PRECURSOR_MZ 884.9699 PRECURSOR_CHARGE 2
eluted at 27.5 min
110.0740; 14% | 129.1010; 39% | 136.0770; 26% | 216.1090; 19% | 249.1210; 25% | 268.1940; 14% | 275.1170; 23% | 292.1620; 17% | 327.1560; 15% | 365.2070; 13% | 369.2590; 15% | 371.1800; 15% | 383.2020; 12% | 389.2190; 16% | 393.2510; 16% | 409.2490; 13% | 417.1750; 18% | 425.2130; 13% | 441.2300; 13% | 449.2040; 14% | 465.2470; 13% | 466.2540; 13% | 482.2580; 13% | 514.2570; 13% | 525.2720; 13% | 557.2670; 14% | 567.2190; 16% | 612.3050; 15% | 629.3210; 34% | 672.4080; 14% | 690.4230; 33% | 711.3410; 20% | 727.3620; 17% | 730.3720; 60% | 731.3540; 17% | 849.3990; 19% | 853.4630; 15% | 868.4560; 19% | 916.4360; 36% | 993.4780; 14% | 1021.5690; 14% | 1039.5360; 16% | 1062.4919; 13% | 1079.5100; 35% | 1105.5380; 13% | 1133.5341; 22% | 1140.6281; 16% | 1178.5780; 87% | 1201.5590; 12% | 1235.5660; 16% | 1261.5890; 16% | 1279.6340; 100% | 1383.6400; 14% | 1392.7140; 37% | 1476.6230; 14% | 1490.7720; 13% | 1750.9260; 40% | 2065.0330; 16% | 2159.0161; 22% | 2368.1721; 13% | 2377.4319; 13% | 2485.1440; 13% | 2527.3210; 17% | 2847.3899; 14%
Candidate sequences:
- KTFLTVYWTPERVE, probability 99%
Precursor mass error: +3.2 ppm
Explained intensity: 41%
Bond coverage: 7 of 13
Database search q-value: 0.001
Source protein: Intercellular adhesion molecule 1 (ICAM1, P05362)
Position in protein: 104-117
Protein's organism: Homo sapiens
Ions assigned: {"y5": 629.3210, "y6": 730.3720, "y7": 916.4360, "y8": 1079.5100, "y9": 1178.5780, "y10": 1279.6340, "y11": 1392.7140, "b6": 690.4230, "b9": 1140.6281, "y4-H2O": 514.2570, "y5-NH3": 612.3050, "y8-NH3": 1062.4919, "b6-H2O": 672.4080, "b8-H2O": 1021.5690, "int. PER": 383.2020, "immonium Y": 136.0770}

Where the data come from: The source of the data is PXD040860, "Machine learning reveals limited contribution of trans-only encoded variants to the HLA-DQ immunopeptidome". Taxon: Homo sapiens. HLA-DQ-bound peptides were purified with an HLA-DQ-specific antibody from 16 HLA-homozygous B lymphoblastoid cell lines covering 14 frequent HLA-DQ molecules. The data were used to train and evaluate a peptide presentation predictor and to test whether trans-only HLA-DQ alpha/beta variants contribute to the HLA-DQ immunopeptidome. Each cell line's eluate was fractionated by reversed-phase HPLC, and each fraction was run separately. Recorded for this sample: run type: fraction series; strain: IHW09084; material: HLA-homozygous B lymphoblastoid cells; medium: RPMI with 15% fetal bovine serum and sodium pyruvate; extract: HLA-DQ-bound peptides (SPVL3 antibody affinity eluate); fraction: RP-HPLC fraction 24. Was there a digestion step? No, the peptides were measured without protease treatment. Source instrument: TripleTOF 5600.